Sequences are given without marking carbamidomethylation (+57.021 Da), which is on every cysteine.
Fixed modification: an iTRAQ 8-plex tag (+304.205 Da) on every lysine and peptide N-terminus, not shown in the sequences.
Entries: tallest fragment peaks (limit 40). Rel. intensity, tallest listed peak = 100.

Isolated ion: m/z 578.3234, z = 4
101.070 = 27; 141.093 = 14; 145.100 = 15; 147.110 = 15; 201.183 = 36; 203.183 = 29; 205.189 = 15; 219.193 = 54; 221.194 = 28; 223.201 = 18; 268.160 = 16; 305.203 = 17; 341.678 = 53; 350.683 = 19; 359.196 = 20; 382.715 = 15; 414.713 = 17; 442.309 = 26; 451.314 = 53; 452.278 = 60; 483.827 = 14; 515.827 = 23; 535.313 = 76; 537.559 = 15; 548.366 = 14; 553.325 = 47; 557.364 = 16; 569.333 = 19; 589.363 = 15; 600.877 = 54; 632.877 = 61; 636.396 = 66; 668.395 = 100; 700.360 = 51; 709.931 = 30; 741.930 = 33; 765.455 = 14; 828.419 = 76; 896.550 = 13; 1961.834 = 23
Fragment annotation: y1 = 451.314, y2^2+ = 442.309, y3^2+ = 515.827, y4^2+ = 589.363, y5^2+ = 632.877, y6^2+ = 668.395, y7^2+ = 741.930, b1 = 452.278, b2 = 553.325, b3 = 700.360, b4 = 828.419, y3-CH4SO^2+ = 483.827, y4-CH4SO^2+ = 557.364, y5-CH4SO^2+ = 600.877, y6-CH4SO^2+ = 636.396, y7-CH4SO^2+ = 709.931, b2-H2O = 535.313, imm Q = 101.070
Assignment: FTM[Oxidation]QFASFM[Oxidation]KK (confident)
Molecular formula: C85[13C]21H168N23[15N]3O26S2
Mass error: -1.5 ppm
Cleavages seen: 10 of 10
Neutral mass: 2309.264 Da

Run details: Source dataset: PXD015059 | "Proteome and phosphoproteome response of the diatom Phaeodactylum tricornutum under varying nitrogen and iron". The sample was sourced from Phaeodactylum tricornutum. Conditions of this sample: material: cells; fraction: fraction 3. Mass spectrometer: LTQ Orbitrap Velos.